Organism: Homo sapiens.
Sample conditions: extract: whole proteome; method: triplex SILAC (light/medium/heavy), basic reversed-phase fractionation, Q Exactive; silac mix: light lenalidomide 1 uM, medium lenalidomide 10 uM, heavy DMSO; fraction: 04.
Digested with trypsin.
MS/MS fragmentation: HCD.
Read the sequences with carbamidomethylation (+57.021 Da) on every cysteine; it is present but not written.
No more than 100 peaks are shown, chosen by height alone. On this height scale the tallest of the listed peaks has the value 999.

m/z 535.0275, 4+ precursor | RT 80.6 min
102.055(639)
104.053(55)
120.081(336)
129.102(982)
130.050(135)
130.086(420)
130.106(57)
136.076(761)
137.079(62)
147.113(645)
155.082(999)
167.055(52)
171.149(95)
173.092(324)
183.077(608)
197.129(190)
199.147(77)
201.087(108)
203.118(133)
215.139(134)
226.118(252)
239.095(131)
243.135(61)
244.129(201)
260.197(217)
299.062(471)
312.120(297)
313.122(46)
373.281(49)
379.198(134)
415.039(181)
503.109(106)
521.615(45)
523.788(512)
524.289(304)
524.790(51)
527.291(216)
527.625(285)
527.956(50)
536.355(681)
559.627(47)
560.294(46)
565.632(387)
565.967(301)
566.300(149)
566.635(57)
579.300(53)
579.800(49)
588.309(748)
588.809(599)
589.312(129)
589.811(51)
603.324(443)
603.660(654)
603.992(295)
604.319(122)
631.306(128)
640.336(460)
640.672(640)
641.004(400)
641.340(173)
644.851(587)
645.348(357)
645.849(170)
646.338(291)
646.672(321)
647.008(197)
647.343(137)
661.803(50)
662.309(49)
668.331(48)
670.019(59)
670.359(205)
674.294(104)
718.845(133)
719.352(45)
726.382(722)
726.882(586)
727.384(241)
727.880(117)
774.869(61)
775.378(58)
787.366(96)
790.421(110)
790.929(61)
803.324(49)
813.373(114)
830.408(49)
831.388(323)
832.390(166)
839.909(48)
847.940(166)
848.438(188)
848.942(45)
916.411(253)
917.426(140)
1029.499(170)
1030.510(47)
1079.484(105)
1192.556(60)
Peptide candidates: {"EAELDKYLECRVEEIIK": "near certain"}
Mods: only the fixed ones; Formula: C93H153N23O32S; Calculated monoisotopic mass: 2136.0773 Da; Error: +1.7 ppm; Share of listed intensity explained: 67%; Bonds covered: 12 of 16; Protein match: Protein phosphatase 1A (PPM1A, P35813); Protein's organism: Homo sapiens; Precursor neutral mass: 2136.081 Da
Fragment assignments: y1-H2O at 129.102, imm. Y at 136.076, y9^2 at 588.309, y11^2 at 726.382, y14^3+i at 603.660, y1 at 147.113, a1 at 102.055, b2-H2O at 183.077, y9^2+i at 588.809, y10^2 at 644.851, y11^2+i at 726.882, y8^2 at 523.788, y14^3 at 603.324, y1-NH3 at 130.086, y13^3 at 565.632, y10^2+i at 645.348, a2 at 173.092, b7-H2O at 831.388, y15^3+i at 646.672, y8^2+i at 524.289, y13^3+i at 565.967, b3-H2O at 312.120, y14^3+2i at 603.992, y15^3 at 646.338, y12^3+i at 527.625, y11^2+2i at 727.384, y2 at 260.197, y12^3 at 527.291, int(DK) at 244.129, y15^3+2i at 647.008, y13^2+i at 848.438, y10^2+2i at 645.849, b7-H2O+i at 832.390, y13^2 at 847.940, y13^3+2i at 566.300, y15^3+3i at 647.343, int(EL-CO) at 215.139, y9^2+2i at 589.312, y11^2+3i at 727.880, y12^2 at 790.421, b2 at 201.087, imm. Y+i at 137.079, y12^2+i at 790.929, int(EL) at 243.135, y16^3 at 670.019, y13^3+3i at 566.635, y1-H2O+i at 130.106, y9-H2O^2 at 579.300, y8^2+2i at 524.790, y9^2+3i at 589.811, y12^3+2i at 527.956, y3 at 373.281, y9-H2O^2+i at 579.800, b6-H2O at 668.331, b3-H2O+i at 313.122, y13^2+2i at 848.942